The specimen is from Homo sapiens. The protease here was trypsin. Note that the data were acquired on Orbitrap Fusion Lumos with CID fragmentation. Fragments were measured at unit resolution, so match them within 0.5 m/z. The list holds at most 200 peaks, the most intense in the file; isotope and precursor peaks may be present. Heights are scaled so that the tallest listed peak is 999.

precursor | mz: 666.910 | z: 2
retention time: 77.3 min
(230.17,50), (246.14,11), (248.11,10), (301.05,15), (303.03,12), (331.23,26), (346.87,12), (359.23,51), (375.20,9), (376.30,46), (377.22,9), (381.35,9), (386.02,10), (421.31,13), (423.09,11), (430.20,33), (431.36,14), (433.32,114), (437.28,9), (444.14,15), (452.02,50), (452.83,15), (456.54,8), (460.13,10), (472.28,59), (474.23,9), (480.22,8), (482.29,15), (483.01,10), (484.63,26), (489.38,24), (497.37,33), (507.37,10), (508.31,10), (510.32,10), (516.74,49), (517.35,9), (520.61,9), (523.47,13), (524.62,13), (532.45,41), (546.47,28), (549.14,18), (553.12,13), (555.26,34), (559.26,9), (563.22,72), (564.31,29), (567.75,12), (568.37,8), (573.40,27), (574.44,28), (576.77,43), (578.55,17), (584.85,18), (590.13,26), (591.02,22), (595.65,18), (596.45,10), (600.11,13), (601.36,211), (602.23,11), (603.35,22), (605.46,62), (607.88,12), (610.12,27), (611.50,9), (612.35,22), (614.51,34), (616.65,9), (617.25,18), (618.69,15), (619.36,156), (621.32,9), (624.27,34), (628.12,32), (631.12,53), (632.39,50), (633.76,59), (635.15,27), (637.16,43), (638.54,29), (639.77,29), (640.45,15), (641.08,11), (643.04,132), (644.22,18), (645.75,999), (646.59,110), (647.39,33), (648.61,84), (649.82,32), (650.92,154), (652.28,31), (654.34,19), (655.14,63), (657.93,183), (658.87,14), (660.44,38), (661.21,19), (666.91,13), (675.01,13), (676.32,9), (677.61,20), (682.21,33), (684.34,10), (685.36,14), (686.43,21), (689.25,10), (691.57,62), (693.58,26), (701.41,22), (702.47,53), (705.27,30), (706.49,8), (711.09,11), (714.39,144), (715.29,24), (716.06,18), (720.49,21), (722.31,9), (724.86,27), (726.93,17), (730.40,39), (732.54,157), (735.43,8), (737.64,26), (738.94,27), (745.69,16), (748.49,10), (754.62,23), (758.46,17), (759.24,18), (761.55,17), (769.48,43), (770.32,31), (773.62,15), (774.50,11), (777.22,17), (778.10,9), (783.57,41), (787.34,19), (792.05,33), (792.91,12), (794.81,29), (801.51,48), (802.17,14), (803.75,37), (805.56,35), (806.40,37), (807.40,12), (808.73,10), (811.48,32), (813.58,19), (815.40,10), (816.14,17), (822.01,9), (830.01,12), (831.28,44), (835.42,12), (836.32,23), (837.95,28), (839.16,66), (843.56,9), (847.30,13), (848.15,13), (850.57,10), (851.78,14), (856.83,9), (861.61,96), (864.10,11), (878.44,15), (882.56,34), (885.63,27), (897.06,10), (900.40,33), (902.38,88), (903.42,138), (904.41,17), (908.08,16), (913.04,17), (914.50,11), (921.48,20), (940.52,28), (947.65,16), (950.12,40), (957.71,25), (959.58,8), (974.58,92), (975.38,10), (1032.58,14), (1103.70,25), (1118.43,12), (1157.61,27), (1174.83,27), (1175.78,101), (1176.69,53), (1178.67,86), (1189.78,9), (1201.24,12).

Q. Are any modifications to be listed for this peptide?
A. Yes, the peptide is modified: a TMT 6/10/11-plex tag on the N-terminus and a TMT 6/10/11-plex tag on K8.

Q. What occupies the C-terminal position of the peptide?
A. Lysine, K.

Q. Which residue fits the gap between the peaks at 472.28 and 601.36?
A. The step is 129.08; glutamate (E) has residue mass 129.04 and matches it.

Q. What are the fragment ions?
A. 376.30 (y1) | 433.32 (y2) | 532.45 (y3) | 619.36 (y4) | 732.54 (y5) | 861.61 (y6) | 974.58 (y7) | 472.28 (b2) | 601.36 (b3) | 714.39 (b4) | 801.51 (b5) | 882.56 (b6-H2O) | 331.23 (a1) | 573.40 (a3) | 686.43 (a4) | 657.93 (prec-H2O++) | 377.22 (y1 isotope) | 602.23 (b3 isotope) | 715.29 (b4 isotope) | 975.38 (y7 isotope)

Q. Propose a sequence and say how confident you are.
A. [TMT6plex]-ELEISVGK[TMT6plex] 99%

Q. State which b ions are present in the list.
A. b2, b3, b4 and b5.